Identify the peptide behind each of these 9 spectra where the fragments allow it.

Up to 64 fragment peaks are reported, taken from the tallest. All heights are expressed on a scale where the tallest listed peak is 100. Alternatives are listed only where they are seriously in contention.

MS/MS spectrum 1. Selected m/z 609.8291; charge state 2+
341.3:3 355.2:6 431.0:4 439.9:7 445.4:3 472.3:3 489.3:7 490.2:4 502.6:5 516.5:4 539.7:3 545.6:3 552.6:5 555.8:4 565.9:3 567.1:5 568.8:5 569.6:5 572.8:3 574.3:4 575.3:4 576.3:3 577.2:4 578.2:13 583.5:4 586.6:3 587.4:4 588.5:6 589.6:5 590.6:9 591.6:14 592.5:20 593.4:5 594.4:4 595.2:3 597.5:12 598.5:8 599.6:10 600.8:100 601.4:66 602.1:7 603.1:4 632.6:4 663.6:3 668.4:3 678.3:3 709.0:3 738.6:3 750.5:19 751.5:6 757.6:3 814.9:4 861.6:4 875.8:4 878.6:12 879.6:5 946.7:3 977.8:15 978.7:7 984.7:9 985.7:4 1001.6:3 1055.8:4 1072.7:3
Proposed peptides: {"QIVQSM(ox)AQVAK": "very high"}
PTMs: oxidation on M6; Chemical formula: C51H91N15O17S
Assigned peaks:
600.8,prec-H2O^2
750.5,y7
977.8,y9
878.6,y8
984.7,b9-NH3
978.7,y9 13C
751.5,y7 13C
879.6,y8 13C
516.5,y5
985.7,b9-NH3 13C
445.4,y4
1001.6,b9
341.3,b3
663.6,y6

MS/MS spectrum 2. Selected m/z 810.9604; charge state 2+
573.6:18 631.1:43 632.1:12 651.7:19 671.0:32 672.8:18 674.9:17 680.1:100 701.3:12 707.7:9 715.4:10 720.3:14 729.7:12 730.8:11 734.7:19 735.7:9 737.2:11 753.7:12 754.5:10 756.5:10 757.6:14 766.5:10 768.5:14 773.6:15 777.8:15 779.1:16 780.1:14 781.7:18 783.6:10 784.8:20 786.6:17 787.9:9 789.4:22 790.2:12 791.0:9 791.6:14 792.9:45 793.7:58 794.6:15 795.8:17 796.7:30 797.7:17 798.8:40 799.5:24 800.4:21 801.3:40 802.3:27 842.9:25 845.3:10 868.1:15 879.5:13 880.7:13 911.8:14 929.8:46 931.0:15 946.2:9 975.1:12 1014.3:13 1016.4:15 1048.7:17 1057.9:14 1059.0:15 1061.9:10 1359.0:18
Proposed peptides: {"YVGPFQSGLVTILAR": "high"}
PTMs: none; Chemical formula: C76H121N19O20
Assigned peaks:
680.1,y13^2
929.8,y9
842.9,y8
651.7,y12^2
1359.0,y13
672.8,y6
573.6,y5
1048.7,b10
911.8,y9-H2O
1057.9,y10
729.7,y14^2

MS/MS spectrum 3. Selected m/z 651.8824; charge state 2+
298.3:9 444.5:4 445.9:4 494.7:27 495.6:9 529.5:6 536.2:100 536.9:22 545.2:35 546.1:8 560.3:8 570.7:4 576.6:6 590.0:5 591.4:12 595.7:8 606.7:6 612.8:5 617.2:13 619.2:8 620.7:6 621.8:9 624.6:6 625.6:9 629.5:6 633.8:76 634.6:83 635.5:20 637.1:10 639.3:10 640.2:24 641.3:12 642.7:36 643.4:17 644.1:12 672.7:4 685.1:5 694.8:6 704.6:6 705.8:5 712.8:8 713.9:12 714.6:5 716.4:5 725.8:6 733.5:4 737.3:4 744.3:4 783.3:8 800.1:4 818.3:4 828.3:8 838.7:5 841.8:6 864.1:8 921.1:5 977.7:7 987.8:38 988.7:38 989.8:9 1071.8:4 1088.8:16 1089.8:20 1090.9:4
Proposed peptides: {"ITTPWLFIVGR": "very high"}
PTMs: none; Chemical formula: C64H99N15O14
Assigned peaks:
987.8,y8
642.7,prec-H2O^2
545.2,y9^2
494.7,y8^2
1088.8,y9
591.4,y5
298.3,b3-H2O
704.6,y6
445.9,y7^2
444.5,y4

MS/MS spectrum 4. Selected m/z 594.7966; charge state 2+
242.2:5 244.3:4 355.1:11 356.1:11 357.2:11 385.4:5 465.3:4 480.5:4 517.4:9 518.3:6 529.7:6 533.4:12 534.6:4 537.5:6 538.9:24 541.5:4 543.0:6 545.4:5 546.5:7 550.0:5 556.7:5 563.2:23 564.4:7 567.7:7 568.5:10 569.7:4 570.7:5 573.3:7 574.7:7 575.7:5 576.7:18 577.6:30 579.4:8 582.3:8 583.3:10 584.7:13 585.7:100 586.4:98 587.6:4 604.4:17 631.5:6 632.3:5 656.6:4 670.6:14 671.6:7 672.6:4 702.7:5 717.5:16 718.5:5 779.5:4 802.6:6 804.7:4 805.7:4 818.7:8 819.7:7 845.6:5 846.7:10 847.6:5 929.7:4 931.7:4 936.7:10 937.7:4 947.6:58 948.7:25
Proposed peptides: {"LQTELAENDR": "very high"}
PTMs: none; Chemical formula: C48H81N15O20
Assigned peaks:
585.7,prec-H2O^2
947.6,y8
948.7,y8 13C
604.4,y5
717.5,y6
533.4,y4
846.7,y7
568.5,b5-NH3
847.6,y7 13C
718.5,y6 13C
242.2,b2
656.6,b6

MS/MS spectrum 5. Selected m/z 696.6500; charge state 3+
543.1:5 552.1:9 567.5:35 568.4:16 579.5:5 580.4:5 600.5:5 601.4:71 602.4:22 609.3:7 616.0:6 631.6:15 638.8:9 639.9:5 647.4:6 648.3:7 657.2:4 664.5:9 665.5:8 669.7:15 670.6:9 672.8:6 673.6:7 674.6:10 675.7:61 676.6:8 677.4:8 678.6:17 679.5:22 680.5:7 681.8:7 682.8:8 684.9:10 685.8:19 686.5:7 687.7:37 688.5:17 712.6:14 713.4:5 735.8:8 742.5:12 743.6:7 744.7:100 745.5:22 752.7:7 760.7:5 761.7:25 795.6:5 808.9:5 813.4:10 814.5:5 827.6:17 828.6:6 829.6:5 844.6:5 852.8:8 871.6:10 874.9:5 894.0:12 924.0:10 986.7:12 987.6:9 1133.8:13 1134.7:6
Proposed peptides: {"RLDTDPEKFDEYM(ox)EQR": "very high"}
PTMs: oxidation on M13; Chemical formula: C88H134N24O33S
Assigned peaks:
744.7,y11^2
601.4,b5
567.5,y8^2
602.4,b5 13C
827.6,b7
631.6,y9^2
1133.8,y8
742.5,y5
986.7,y7
871.6,y6
552.1,b9^2
987.6,y7 13C
852.8,y13^2
743.6,y5 13C
1134.7,y8 13C
828.6,b7 13C
579.5,y4

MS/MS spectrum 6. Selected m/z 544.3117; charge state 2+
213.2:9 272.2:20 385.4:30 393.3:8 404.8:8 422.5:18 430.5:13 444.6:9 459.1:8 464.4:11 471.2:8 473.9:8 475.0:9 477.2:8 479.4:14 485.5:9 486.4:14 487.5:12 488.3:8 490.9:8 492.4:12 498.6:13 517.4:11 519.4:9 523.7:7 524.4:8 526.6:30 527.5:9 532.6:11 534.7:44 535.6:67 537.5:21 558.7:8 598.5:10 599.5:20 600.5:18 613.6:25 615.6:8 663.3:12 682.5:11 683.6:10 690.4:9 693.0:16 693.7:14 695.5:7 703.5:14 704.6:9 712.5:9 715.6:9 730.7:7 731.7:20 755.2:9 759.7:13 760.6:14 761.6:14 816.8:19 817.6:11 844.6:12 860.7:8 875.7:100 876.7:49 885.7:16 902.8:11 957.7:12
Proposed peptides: {"LVDFDILPR": "very high"}
PTMs: none; Chemical formula: C51H82N12O14
Assigned peaks:
875.7,y7
535.6,prec-H2O^2
876.7,y7 13C
385.4,y3
613.6,y5
272.2,y2
816.8,b7
703.5,b6
760.6,y6
498.6,y4
957.7,y8-NH3
817.6,b7 13C
213.2,b2

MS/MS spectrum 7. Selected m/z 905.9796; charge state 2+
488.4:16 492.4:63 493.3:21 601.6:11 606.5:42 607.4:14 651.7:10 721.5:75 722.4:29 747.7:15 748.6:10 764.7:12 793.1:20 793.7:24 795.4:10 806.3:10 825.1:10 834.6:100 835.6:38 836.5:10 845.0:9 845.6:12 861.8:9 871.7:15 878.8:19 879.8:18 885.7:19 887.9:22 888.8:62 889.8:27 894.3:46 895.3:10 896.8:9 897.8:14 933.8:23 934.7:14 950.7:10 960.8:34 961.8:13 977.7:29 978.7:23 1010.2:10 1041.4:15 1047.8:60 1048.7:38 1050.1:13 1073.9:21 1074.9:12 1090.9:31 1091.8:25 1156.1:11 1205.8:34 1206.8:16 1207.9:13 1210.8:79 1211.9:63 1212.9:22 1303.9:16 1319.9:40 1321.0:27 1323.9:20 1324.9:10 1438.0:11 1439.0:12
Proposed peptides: {"ILFNLYNVLDNPYGR": "very high"}
PTMs: none; Chemical formula: C85H127N21O23
Assigned peaks:
834.6,y7
1210.8,y10
721.5,y6
1211.9,y10 13C
492.4,y4
1047.8,y9
606.5,y5
1319.9,b11
835.6,y7 13C
1048.7,y9 13C
1205.8,b10
1090.9,b9
977.7,b8
722.4,y6 13C
1321.0,b11 13C
1091.8,b9 13C
933.8,y8
978.7,b8 13C
1073.9,b9-NH3
493.3,y4 13C
1323.9,y11
793.1,y13^2
878.8,b7
488.4,b4
1206.8,b10 13C
747.7,b6-NH3
934.7,y8 13C
607.4,y5 13C
764.7,b6
1074.9,b9-NH3 13C
601.6,b5
1438.0,y12
1324.9,y11 13C

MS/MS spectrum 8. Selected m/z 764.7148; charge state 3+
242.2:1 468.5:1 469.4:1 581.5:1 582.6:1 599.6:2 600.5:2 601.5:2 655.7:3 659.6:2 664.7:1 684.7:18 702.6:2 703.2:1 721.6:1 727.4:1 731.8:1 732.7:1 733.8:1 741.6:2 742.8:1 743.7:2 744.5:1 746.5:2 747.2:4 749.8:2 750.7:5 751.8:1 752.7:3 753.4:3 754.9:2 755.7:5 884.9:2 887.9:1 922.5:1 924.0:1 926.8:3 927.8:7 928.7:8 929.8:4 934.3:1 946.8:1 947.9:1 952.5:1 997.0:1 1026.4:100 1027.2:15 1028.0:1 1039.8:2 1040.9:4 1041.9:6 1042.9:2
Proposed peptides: {"LQPGSEEWLSLYTFGTHQAK": "low"}
Assigned peaks:
1026.4,y18^2
684.7,y18^3
927.8,b8
1040.9,b9
741.6,b7
702.6,b12^2
742.8,b7 13C

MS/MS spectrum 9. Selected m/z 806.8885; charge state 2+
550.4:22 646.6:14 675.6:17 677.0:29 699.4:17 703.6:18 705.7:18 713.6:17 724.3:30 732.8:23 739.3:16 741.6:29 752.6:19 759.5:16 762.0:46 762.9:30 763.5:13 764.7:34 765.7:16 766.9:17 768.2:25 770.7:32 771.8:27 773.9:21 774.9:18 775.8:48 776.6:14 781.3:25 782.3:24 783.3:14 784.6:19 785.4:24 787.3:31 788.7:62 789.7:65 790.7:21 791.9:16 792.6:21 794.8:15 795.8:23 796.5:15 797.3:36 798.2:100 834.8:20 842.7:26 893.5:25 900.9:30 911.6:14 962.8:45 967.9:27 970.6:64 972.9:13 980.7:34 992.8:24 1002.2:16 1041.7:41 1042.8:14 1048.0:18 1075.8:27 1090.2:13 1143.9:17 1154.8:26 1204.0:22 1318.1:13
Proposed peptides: {"EMVVLAGAEYGSGSSR": "high"}
PTMs: none; Chemical formula: C67H109N19O25S
Assigned peaks:
798.2,prec-H2O^2
970.6,y10
1041.7,y11
900.9,b9
1154.8,y12
842.7,y8
550.4,y6
713.6,y7
1042.8,y11 13C

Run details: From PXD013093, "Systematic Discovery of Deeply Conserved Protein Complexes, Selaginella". The specimen is from Selaginella moellendorffii. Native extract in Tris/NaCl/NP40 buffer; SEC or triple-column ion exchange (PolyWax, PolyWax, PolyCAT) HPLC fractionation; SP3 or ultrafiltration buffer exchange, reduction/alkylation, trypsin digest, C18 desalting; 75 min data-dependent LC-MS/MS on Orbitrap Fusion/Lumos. Digestion protease: trypsin. The measurements were made on Orbitrap Fusion Lumos. Fragment masses are of low resolution, good to about 0.5 m/z.